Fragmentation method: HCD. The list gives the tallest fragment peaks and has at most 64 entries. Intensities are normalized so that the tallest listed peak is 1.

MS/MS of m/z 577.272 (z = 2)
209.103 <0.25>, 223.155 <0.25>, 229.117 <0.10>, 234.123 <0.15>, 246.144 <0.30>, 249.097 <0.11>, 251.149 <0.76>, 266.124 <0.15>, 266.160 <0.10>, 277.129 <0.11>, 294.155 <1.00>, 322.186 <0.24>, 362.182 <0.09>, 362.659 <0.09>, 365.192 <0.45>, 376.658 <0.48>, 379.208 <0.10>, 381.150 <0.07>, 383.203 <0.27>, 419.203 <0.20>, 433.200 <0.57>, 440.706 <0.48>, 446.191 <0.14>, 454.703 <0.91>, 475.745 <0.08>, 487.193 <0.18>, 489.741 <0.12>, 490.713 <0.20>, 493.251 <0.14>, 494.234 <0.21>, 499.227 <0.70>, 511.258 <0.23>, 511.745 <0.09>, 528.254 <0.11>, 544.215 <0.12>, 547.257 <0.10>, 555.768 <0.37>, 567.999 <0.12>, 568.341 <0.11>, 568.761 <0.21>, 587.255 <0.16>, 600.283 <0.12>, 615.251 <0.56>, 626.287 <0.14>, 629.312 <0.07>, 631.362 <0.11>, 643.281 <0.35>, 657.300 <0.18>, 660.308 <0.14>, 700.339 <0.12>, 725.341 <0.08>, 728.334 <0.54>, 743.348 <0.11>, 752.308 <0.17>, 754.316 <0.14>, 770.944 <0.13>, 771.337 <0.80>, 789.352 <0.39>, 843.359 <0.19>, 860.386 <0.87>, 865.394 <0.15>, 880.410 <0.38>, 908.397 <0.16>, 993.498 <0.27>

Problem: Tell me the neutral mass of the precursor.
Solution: 1152.529 Da, obtained as 2 × (m/z − 1.00728).

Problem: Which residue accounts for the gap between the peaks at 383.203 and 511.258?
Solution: Gap 128.055: glutamine (Q), residue mass 128.059.

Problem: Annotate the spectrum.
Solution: b2 at 294.155; b7(2+) at 454.703; y7 at 860.386; b6 at 771.337; HL internal at 251.149; y8(2+) at 499.227; b3 at 365.192; y6 at 789.352; b5 at 643.281; y2 at 246.144; y3 at 383.203; HL-CO internal at 223.155; HA internal at 209.103; y4 at 511.258; y4-NH3 at 494.234; precursor-NH3(2+) at 568.761; y8-NH3(2+) at 490.713; y7-NH3 at 843.359; HAYD internal at 487.193; b7 at 908.397; QH internal at 266.124; y5 at 626.287; b7-NH3(2+) at 446.191; b6-NH3 at 754.316; y4-H2O at 493.251; YDQH internal at 544.215; b4 at 528.254; a6 at 743.348; y2-NH3 at 229.117; a2 at 266.160; QHL internal at 379.208; DQH internal at 381.150

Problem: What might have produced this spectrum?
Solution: {"[Carbamyl]-LHAYDQHLN": "almost certain, 99%"}

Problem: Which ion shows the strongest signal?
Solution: Ion b2 is the peak at m/z 294.155: the first 2 residues (LH), charge 1+.